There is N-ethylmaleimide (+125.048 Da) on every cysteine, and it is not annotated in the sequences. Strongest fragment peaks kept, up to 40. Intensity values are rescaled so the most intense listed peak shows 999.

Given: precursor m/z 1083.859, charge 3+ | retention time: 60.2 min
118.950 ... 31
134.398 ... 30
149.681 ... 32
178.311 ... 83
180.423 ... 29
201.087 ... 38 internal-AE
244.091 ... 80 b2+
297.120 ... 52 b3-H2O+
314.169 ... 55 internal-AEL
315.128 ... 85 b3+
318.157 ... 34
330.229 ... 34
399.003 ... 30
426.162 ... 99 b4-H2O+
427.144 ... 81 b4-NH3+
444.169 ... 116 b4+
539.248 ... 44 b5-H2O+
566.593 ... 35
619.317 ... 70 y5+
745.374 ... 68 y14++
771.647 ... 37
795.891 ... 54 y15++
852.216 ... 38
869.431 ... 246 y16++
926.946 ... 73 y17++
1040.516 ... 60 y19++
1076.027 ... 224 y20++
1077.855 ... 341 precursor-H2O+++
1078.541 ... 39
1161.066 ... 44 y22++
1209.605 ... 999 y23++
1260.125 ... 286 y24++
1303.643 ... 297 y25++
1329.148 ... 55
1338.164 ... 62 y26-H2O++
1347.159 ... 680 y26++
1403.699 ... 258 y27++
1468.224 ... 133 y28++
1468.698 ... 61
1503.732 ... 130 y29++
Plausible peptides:
  QDAELSSTPAVAQVDFTPSSPTASSRPPSYR - confident
Modified residues: none
Chemical formula: C139H217N39O51
Intensity explained: 89%
Cleavages seen: 15 of 30
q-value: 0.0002

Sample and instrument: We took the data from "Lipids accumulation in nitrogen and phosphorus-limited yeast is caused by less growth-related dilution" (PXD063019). The study covers Yarrowia lipolytica and Rhodotorula toruloides. Sample conditions: strain: IFO0880; material: cells; method: label-free data-dependent acquisition, Orbitrap Fusion Lumos. Proteins were subjected to digestion with trypsin. Fragmentation = HCD.